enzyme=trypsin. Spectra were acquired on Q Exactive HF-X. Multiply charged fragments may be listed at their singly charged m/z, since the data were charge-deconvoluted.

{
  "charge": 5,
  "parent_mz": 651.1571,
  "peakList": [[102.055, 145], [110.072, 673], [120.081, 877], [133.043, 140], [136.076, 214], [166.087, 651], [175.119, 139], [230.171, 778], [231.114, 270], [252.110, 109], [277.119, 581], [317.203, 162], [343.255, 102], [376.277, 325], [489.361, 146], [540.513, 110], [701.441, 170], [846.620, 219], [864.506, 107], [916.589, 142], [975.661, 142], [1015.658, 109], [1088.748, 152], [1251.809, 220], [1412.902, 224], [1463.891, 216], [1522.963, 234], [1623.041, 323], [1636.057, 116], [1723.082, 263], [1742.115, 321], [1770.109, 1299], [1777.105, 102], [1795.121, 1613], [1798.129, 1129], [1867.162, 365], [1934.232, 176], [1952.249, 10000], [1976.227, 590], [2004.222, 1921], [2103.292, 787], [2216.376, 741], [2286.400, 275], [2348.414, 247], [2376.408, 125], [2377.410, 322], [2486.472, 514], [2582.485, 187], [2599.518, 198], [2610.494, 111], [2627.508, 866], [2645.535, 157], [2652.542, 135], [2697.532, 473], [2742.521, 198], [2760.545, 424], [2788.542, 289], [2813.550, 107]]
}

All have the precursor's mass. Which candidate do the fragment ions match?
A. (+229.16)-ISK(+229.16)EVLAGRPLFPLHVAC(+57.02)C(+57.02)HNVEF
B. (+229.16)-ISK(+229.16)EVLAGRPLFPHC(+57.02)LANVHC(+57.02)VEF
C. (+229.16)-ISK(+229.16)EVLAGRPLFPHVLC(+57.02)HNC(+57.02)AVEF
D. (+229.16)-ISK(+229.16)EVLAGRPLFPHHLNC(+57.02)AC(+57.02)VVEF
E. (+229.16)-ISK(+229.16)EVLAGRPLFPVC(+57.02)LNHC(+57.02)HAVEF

Answer: C

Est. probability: 99%
Peak assignments:
- 2004.222: b14
- 1770.109: b12
- 120.081: immonium F
- 2627.508: b19
- 2103.292: b15
- 230.171: tag ion
- 2216.376: b16
- 110.072: immonium H
- 166.087: y1
- 1976.227: a14
- 277.119: y2-18
- 1867.162: b13
- 1623.041: b11
- 2377.410: b17 13C
- 1742.115: a12
- 2348.414: a17
- 1412.902: b9
- 2599.518: a19
- 102.055: immonium E
- 916.589: b4
- 133.043: immonium C(cam)
- 2376.408: b17
- 2610.494: b19-17
- 1015.658: b5
- 343.255: b1